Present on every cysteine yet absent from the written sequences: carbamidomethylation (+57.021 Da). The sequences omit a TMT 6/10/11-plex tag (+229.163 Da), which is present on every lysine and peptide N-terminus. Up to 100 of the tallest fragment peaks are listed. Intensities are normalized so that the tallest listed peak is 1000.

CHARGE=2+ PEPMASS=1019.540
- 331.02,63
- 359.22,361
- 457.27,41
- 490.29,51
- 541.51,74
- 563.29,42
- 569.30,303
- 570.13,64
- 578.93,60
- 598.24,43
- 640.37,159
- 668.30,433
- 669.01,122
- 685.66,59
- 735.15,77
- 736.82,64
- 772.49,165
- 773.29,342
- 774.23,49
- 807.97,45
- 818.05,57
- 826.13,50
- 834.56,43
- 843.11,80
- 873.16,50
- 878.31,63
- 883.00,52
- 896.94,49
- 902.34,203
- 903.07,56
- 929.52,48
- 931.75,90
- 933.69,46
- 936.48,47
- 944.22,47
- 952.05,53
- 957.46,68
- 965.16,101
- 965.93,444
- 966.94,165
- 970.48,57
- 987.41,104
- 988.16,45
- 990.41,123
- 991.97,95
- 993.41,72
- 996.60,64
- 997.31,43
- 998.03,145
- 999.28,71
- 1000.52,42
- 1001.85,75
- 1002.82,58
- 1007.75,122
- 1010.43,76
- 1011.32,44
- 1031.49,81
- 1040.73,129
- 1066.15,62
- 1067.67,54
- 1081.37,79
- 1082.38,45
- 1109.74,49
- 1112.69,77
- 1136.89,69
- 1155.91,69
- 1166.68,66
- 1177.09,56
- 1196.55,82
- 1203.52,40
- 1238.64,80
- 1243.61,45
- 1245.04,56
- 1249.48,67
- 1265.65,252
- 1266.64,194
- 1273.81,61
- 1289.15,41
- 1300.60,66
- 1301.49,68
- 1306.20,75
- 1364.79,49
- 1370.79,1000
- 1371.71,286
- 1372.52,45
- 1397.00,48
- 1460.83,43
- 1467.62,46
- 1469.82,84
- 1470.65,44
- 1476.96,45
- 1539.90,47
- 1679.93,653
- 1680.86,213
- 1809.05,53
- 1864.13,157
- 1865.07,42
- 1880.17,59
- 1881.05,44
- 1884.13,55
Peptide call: EPLVPLQ[+0.9840]EEPISWDR
Certainty: 98%
Mods: deamidation on Q7; Intensity explained: 49%; Cleavages seen: 8 of 14; Protein match: Flavodoxin-like domain-containing protein (PAPYR_5731, A0ABQ8UH26); Protein's organism: Paratrimastix pyriformis; Measured neutral mass: 2037.065 Da
Labelled peaks: b(1)+ 359.22, y(4)+ 563.29, b(3)+ 569.30, b(3)+ iso1 570.13, a(4)+ 640.37, b(4)+ 668.30, y(6)+ 773.29, y(6)+ iso1 774.23, y(7)+ 902.34, b(7)-NH3+ 990.41, b(7)+ 1007.75, y(8)+ 1031.49, b(9)+ 1265.65, b(9)+ iso1 1266.64, y(11)+ 1370.79, y(11)+ iso1 1371.71, y(12)+ 1469.82, y(12)+ iso1 1470.65, y(14)+ 1679.93, y(14)+ iso1 1680.86, b(14)+ 1864.13, b(14)+ iso1 1865.07

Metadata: This sample is of Paratrimastix pyriformis origin. Digestion of the proteins employed trypsin. Spectra were acquired by CID fragmentation; the instrument was Orbitrap Fusion. Fragment m/z values are accurate only to about 0.5.